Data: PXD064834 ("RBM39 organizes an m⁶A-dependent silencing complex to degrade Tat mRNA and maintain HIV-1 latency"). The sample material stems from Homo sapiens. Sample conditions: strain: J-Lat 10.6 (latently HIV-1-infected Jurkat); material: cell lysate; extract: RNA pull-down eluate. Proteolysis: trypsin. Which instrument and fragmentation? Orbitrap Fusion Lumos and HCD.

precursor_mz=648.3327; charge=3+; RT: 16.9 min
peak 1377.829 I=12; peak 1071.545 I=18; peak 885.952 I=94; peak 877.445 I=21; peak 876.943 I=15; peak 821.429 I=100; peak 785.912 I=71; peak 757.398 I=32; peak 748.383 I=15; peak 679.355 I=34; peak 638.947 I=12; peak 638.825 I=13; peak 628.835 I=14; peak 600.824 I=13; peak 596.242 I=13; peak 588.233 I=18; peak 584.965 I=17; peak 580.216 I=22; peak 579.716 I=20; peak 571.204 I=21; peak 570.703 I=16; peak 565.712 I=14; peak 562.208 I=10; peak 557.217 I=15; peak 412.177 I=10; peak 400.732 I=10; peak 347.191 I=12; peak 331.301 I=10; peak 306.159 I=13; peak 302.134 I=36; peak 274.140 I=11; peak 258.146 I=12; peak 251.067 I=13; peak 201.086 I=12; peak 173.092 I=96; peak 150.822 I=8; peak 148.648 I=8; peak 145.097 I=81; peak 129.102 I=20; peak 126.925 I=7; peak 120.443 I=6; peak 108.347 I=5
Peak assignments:
mz,ion
129.102,y1-H2O
145.097,a2
173.092,b2
201.086,internal-AE
258.146,y2-H2O
274.140,a3
302.134,b3
347.191,y3
412.177,b5-H2O
628.835,y13 2+
679.355,y14 2+
757.398,y16 2+
785.912,y17 2+
821.429,y18 2+
876.943,y19-H2O 2+
877.445,y19-NH3 2+
885.952,y19 2+
1071.545,y11
Suggested sequence: TAEAGGVTGKGQD[-18.0106]GIGSKAEK
Match probability: 0.30
Lower-ranked matches: TAEAGGVTGKGQDGIGS[-18.0106]KAEK (confidence 0.05)
The doubt is over which residue is modified.